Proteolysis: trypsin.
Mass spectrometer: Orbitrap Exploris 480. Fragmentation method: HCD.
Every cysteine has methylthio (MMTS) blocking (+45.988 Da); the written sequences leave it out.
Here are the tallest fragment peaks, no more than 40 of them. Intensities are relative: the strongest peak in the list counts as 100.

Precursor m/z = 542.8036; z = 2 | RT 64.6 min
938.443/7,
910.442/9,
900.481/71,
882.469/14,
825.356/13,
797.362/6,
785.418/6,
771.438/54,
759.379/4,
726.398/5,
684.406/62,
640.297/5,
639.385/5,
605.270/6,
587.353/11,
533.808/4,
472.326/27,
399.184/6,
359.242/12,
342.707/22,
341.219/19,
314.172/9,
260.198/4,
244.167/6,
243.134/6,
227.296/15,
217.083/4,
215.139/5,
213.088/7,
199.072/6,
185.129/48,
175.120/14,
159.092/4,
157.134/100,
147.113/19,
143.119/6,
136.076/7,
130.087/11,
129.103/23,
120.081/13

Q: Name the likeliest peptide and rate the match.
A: ALESPDIALR
Conf.: 99%

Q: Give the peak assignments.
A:
157.134 → a2
175.120 → y1
185.129 → b2
199.072 → internal-ES-H2O
213.088 → internal-PD
215.139 → internal-LE-CO
217.083 → internal-ES
243.134 → internal-LE
314.172 → b3
342.707 → y6(2+)
359.242 → y3
472.326 → y4
587.353 → y5
684.406 → y6
771.438 → y7
882.469 → y8-H2O
900.481 → y8

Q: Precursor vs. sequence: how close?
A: By calculation the m/z is 542.8035, which means an error of +0.2 ppm.